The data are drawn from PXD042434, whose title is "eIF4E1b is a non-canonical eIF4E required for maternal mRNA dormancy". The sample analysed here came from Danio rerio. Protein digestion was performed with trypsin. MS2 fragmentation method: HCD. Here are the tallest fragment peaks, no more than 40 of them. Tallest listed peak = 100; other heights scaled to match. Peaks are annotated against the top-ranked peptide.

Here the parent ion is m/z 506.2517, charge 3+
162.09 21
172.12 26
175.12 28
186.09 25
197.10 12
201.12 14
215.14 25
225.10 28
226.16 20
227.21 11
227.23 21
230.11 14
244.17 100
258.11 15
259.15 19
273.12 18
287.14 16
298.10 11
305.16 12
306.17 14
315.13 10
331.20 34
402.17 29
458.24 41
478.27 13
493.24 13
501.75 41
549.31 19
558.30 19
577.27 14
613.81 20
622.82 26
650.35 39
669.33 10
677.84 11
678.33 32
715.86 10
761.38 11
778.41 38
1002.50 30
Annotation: 244.17 [y2 +PK] | 331.20 [y3 +S] | 478.27 [y4 +F] | 549.31 [y5 +A] | 650.35 [y6 +T] | 778.41 [y7 +Q] | 458.24 [y8++ +H] | 1002.50 [y9 +S] | 501.75 [y9++] | 558.30 [y10++ +I] | 622.82 [y11++ +E] | 273.12 [b3 +SGQ] | 226.16 [y2-H2O] | 761.38 [y7-NH3] | 493.24 [y9-NH3++] | 613.81 [y11-H2O++] | 677.84 [y12-H2O++] | 678.33 [y12-NH3++] | 186.09 [GQ internal] | 197.10 [SH-CO internal] | 201.12 [IS internal] | 225.10 [SH internal] | 230.11 [QT internal] | 258.11 [QE internal] | 315.13 [GQE internal]
Proposed peptide: SGQEISHQTAFSPK, secure, 99%
Modifications: none
Theoretical neutral mass: 1515.7318 Da
Intensity explained: 71%
Cleavages seen: 10 of 13
Protein: Non-lysosomal glucosylceramidase (gba2, E7F5W0)
Taxon: Danio rerio
Stretches of unproven order: S1-Q3, P13-K14